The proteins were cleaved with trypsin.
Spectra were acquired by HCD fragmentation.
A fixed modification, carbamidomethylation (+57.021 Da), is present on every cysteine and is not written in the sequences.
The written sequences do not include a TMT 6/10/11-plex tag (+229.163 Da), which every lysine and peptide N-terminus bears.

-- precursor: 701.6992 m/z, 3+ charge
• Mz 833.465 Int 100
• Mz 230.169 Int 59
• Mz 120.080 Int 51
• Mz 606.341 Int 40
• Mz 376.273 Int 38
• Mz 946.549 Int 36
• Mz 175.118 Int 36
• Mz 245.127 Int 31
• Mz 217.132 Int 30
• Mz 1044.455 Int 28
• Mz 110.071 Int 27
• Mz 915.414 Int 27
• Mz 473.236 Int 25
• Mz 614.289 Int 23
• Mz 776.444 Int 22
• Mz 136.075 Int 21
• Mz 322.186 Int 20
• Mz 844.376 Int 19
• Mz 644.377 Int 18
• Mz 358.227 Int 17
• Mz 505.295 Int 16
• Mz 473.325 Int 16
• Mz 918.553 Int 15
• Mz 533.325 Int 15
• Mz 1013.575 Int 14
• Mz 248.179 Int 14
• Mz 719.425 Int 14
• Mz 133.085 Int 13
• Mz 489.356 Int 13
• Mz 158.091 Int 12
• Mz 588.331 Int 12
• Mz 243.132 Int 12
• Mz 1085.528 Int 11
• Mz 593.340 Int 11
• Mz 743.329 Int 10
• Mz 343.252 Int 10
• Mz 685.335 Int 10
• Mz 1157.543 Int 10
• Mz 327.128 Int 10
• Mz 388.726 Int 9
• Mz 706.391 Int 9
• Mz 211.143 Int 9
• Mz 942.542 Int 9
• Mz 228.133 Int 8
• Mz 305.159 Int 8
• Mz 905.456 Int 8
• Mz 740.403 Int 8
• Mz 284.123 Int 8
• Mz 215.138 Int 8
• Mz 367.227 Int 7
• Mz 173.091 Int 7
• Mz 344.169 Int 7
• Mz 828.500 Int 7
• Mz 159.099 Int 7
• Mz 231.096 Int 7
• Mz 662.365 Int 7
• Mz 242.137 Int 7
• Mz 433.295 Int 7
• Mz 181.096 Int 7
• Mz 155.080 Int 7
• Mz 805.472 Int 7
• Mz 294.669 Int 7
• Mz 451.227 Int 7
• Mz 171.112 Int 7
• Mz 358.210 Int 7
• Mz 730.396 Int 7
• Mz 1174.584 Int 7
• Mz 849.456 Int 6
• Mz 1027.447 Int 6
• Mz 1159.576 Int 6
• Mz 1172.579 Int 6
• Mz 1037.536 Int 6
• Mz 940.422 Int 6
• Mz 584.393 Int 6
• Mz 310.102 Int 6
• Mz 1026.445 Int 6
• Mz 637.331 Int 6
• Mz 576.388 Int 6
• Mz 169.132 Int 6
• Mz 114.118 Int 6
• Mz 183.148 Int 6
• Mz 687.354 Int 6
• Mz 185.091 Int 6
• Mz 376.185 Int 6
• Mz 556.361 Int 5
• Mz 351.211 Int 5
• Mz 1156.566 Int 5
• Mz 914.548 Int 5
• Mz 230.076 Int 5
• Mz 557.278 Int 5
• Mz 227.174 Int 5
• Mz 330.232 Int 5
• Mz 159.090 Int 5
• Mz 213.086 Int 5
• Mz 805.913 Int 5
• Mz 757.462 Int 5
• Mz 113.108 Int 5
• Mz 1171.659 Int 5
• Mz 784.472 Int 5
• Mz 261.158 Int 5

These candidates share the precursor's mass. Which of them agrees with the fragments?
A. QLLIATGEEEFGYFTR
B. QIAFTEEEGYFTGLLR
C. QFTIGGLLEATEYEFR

C fits best. Per candidate, the matched b and y ions number 3 for A, 2 for B and 16 for C.

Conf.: secure
Peak labels:
* 120.08 = immonium F
* 136.08 = immonium Y
* 155.08 = int AT-H2O
* 158.09 = y1-NH3
* 171.11 = int IG
* 173.09 = int AT
* 175.12 = y1
* 213.09 = int TE-H2O
* 215.14 = int TI
* 227.17 = int LL
* 228.13 = int IGG
* 230.17 = tag ion
* 231.10 = int TE
* 243.13 = int LE
* 305.16 = y2-NH3
* 322.19 = y2
* 330.23 = a1
* 358.23 = b1
* 451.23 = y3
* 505.30 = b2
* 588.33 = b3-H2O
* 606.34 = b3
* 614.29 = y4
* 719.43 = b4
* 743.33 = y5
* 776.44 = b5
* 805.47 = a6
* 833.47 = b6
* 844.38 = y6
* 915.41 = y7
* 918.55 = a7
* 946.55 = b7
* 1026.45 = y8-H2O
* 1027.45 = y8-H2O 13C
* 1044.46 = y8
* 1157.54 = y9
* 1171.66 = b9-NH3